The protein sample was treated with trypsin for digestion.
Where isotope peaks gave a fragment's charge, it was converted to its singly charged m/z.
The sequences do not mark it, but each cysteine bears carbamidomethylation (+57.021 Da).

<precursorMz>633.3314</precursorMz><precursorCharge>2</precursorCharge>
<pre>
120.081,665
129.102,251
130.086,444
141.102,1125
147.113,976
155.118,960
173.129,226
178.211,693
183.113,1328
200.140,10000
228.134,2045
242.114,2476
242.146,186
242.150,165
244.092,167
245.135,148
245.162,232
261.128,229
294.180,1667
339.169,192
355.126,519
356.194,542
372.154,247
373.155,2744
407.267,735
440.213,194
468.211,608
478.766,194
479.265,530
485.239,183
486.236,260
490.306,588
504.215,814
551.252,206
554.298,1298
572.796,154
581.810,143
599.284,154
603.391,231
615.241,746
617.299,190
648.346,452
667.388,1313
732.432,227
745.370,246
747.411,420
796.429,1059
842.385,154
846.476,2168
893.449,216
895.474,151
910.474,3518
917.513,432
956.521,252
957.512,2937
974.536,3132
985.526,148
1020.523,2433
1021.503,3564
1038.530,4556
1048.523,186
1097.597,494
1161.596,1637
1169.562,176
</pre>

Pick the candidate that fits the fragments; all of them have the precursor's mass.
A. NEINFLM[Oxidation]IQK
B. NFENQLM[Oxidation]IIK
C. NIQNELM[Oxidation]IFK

Candidate C, NIQNELM[Oxidation]IFK. The number of matched b and y ions is 2 for A, 1 for B and 11 for C.

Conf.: firm
Fragment matches: 200.140 [a2], 1038.530 [y8], 1021.503 [y8-17], 910.474 [y7], 974.536 [y8-64], 1020.523 [y8-18], 846.476 [y7-64], 228.134 [b2], 294.180 [y2], 667.388 [y5], 554.298 [y4], 796.429 [y6], 147.113 [y1], 504.215 [internal NELM[Oxidation]], 407.267 [y3], 120.081 [imm F], 490.306 [y4-64], 356.194 [b3], 130.086 [y1-17], 129.102 [y1-18], 372.154 [internal QNE], 603.391 [y5-64], 261.128 [internal LM[Oxidation]], 732.432 [y6-64], 893.449 [y7-17], 339.169 [b3-17], 485.239 [internal IQNE], 244.092 [internal NE], 242.150 [internal IQ], 599.284 [b5], 842.385 [b7-17]